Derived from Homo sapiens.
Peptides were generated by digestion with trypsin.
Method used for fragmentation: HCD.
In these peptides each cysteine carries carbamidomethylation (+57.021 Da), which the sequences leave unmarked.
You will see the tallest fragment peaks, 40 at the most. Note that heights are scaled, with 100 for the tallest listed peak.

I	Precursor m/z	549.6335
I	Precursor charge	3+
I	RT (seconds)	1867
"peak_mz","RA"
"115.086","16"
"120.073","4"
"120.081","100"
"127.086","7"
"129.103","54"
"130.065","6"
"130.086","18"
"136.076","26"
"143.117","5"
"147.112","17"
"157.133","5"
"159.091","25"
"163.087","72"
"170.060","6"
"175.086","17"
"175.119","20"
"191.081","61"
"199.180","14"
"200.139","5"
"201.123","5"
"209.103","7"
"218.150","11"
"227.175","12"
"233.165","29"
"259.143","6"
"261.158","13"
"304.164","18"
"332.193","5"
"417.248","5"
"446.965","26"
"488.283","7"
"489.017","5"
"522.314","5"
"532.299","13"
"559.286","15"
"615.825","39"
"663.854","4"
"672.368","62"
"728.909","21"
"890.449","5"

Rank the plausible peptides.
1. [Carbamyl]-FLLINRKEEENAK, secure, 99%

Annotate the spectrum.
147.112 y1+
218.150 y2+
332.193 y3+
559.286 y9++
615.825 y10++
672.368 y11++
728.909 y12++
191.081 b1+
304.164 b2+
417.248 b3+
129.103 y1-H2O+
130.086 y1-NH3+
200.139 y2-H2O+
201.123 y2-NH3+
663.854 y11-NH3++
163.087 a1+
199.180 LL-CO internal
227.175 LL internal
120.081 imm F

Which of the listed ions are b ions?
b1, b2 and b3.

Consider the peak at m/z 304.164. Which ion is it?
Assignment for m/z 304.164: b2+, i.e. the first 2 residues (FL), charge 1+.